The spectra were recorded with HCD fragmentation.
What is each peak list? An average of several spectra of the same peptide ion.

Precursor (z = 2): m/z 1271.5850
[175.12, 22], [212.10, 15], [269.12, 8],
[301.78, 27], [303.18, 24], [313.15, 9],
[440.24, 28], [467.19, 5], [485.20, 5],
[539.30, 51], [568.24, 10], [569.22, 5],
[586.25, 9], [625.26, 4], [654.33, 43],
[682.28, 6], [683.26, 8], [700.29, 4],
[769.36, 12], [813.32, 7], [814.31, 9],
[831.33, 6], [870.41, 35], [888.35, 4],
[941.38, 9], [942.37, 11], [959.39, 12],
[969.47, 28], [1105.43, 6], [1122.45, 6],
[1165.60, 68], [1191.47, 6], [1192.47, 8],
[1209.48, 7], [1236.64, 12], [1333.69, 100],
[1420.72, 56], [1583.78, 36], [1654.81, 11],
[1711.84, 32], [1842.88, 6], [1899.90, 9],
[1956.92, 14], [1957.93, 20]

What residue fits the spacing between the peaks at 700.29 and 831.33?
The residue mass of methionine (M) is 131.04, which matches the gap of 131.04.

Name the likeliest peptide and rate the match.
DTGPNTGGMGAYSPAPVVTDDVHQR (almost certain)

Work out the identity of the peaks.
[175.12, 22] [y1], [212.10, 15] [PN internal], [269.12, 8] [GPN internal],
[301.78, 27] [unknown], [303.18, 24] [y2], [313.15, 9] [PNT internal],
[440.24, 28] [y3], [467.19, 5] [b5-H2O], [485.20, 5] [b5],
[539.30, 51] [y4], [568.24, 10] [b6-H2O], [569.22, 5] [b6-NH3],
[586.25, 9] [b6], [625.26, 4] [b7-H2O], [654.33, 43] [y5],
[682.28, 6] [b8-H2O], [683.26, 8] [b8-NH3], [700.29, 4] [b8],
[769.36, 12] [y6], [813.32, 7] [b9-H2O], [814.31, 9] [b9-NH3],
[831.33, 6] [b9], [870.41, 35] [y7], [888.35, 4] [b10],
[941.38, 9] [b11-H2O], [942.37, 11] [b11-NH3], [959.39, 12] [b11],
[969.47, 28] [y8], [1105.43, 6] [b12-NH3], [1122.45, 6] [b12],
[1165.60, 68] [y10], [1191.47, 6] [b13-H2O], [1192.47, 8] [b13-NH3],
[1209.48, 7] [b13], [1236.64, 12] [y11], [1333.69, 100] [y12],
[1420.72, 56] [y13], [1583.78, 36] [y14], [1654.81, 11] [y15],
[1711.84, 32] [y16], [1842.88, 6] [y17], [1899.90, 9] [y18],
[1956.92, 14] [y19], [1957.93, 20] [y19 13C]

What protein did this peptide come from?
Phosphoribosylamine--glycine ligase (purD, P15640), residues 222 to 246.

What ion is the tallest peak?
You are looking at y12 at m/z 1333.69, which corresponds to the last 12 residues (PAPVVTDDVHQR), charge 1+.